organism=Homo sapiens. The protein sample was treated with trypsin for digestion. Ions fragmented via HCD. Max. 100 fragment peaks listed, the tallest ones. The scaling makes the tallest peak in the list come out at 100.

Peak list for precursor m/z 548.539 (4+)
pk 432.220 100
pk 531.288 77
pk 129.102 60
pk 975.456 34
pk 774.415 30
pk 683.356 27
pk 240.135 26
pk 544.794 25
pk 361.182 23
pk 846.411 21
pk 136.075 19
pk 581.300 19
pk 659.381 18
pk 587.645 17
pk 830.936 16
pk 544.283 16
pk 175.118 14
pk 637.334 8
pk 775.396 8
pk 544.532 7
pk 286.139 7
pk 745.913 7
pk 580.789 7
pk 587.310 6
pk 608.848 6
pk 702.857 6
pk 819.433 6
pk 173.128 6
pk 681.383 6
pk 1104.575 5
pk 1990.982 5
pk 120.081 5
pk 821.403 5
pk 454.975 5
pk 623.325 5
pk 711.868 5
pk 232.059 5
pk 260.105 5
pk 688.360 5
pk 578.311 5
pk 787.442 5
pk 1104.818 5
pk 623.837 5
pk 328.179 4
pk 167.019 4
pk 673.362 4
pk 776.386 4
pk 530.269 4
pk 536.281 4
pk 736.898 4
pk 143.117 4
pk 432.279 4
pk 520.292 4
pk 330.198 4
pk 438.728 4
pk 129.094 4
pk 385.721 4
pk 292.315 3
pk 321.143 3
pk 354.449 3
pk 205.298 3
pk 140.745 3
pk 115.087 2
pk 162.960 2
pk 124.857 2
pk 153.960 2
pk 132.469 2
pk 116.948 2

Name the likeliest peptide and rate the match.
SLRYYYEKGIMQKVAGER
Assignment confidence: 99%

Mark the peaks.
136.075: Imm-Y; 173.128: a2; 175.118: y1; 260.105: MQ internal; 330.198: y6++; 361.182: y3; 432.220: y4; 520.292: b4; 531.288: y5; 536.281: y10-NH3++; 544.283: p-NH3++++; 544.532: p-NH3++++ 13C; 544.794: y10++; 580.789: b9++; 587.310: b14+++; 608.848: y11++; 637.334: b10++; 659.381: y6; 673.362: y12++; 683.356: b5; 702.857: b11++; 787.442: y7; 830.936: b13++; 846.411: b6; 975.456: b7; 1990.982: y16

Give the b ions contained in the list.
b4, b5, b6, b7, b9, b10, b11, b13 and b14.

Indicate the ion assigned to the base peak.
Assignment for m/z 432.220: y4, i.e. the last 4 residues (AGER), charge 1+.

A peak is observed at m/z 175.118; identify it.
Peak at m/z 175.118, assigned y1: the last residue (R), charge 1+.